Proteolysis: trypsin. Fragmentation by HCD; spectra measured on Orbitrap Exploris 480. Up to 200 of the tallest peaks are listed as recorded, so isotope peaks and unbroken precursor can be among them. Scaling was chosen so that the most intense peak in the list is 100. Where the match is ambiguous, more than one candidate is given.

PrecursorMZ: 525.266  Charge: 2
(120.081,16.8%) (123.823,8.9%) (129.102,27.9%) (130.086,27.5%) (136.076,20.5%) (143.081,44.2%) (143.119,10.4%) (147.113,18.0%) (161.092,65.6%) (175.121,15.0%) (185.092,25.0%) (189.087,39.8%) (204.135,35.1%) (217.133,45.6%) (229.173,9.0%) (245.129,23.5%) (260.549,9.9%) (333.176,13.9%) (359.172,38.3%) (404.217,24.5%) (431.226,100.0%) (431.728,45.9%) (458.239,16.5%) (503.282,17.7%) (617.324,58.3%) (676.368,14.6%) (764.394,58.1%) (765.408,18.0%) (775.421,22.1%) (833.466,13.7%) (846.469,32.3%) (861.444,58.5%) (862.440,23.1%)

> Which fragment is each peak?
  147.113 y1+
  204.135 y2+
  333.176 y3+
  404.217 y4+
  503.282 y5+
  617.324 y6+
  764.394 y7+
  861.444 y8+
  431.226 y8++
  189.087 b2+
  129.102 y1-H2O+
  130.086 y1-NH3+
  161.092 a2+
  217.133 internal PF-CO
  245.129 internal PF
  359.172 internal PFN
  458.239 internal PFNV
  120.081 immonium F
  431.728 y8++ isotope
  862.440 y8+ isotope

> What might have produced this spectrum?
STPFNVAEGK
Confidence: 99%
Lower-ranked matches: none found

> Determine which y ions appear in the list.
y1, y2, y3, y4, y5, y6, y7 and y8.

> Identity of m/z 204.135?
At m/z 204.135 the ion is y2+, which denotes the last 2 residues (GK), charge 1+.